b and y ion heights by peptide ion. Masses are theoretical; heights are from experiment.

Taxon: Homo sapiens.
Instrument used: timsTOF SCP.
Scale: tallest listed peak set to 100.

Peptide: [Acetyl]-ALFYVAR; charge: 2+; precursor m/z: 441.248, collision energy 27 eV
227.1390 32.23 [b2], 345.2245 63.82 [y3], 508.2878 100.00 [y4], 655.3562 75.63 [y5], 768.4403 42.77 [y6]

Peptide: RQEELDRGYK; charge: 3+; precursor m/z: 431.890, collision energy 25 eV
367.1976 45.70 [y3], 414.2096 57.13 [b3], 492.7465 68.02 [b8^2+], 505.2511 77.15 [y8^2+], 523.2987 100.00 [y4]
543.2521 46.29 [b4], 569.2804 95.41 [y9^2+], 638.3256 33.15 [y5], 751.4097 42.85 [y6], 771.3632 43.99 [b6]

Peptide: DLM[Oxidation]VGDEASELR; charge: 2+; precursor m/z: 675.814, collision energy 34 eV
288.2030 72.56 [y2], 376.1537 90.33 [b3], 417.2456 48.39 [y3], 475.2221 45.17 [b4], 504.2776 56.98 [y4]
532.2436 32.79 [b5], 575.3148 36.55 [y5], 647.2705 25.27 [b6], 704.3574 87.11 [y6], 776.3131 47.31 [b7]
819.3843 59.67 [y7], 876.4058 100.00 [y8], 934.3823 31.18 [b9], 975.4742 63.43 [y9], 1122.5095 10.75 [y10]